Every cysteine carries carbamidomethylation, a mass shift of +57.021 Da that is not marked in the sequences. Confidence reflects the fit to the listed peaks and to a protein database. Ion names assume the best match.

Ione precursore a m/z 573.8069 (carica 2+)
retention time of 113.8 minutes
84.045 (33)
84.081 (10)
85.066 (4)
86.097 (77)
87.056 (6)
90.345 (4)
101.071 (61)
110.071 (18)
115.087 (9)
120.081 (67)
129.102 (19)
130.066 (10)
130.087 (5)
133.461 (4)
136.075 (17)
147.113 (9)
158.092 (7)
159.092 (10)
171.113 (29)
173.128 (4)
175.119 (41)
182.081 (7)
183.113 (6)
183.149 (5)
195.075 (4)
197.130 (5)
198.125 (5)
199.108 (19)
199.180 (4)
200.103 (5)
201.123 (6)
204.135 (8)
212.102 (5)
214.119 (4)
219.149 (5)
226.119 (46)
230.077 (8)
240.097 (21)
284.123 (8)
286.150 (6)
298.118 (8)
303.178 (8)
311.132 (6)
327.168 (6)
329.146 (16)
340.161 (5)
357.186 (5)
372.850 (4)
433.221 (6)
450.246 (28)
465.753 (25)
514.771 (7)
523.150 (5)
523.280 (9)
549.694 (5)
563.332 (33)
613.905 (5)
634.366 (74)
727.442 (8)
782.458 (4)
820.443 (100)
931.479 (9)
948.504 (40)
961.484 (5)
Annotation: 175.119: y1 +R, 303.178: y3 +GA, 450.246: y4 +F, 563.332: y5 +L, 634.366: y6 +A, 820.443: y7 +W, 948.504: y8 +Q, 523.280: y9^2 +P, 199.108: b2 +TP, 327.168: b3 +Q, 158.092: y1-17, 286.150: y3-17, 433.221: y4-17, 931.479: y8-17, 514.771: y9-17^2, 171.113: a2, 198.125: int PQ-28, 226.119: int PQ, 84.045: imm(Q-17), 86.097: imm(L/I), 101.071: imm(Q), 120.081: imm(F), 159.092: imm(W)
Candidate: TPQWALFGAR, probability 0.99
Molecular formula: C54H79N15O13
Monoisotopic mass: 1145.5982 Da
Mass error: +0.9 ppm
Intensity explained: 69%
Cleavages seen: 8 of 9
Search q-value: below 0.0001
Protein: S-adenosyl-L-methionine-dependent tRNA 4-demethylwyosine synthase TYW1 (Tyw1, Q8BJM7)
Protein positions: 689-698
Protein's organism: Mus musculus
Order not shown by the fragments: G8-A9

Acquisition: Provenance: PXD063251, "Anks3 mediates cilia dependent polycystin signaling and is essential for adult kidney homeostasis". Source organism: Mus musculus. Sample conditions: strain: Pkd1 flox/flox; Pax8rtTA; TetOCre; material: primary kidney cell culture; extract: anti-Anks3 immunoprecipitate, 75 kDa gel band. Proteolysis: trypsin. Which instrument? Q Exactive Plus.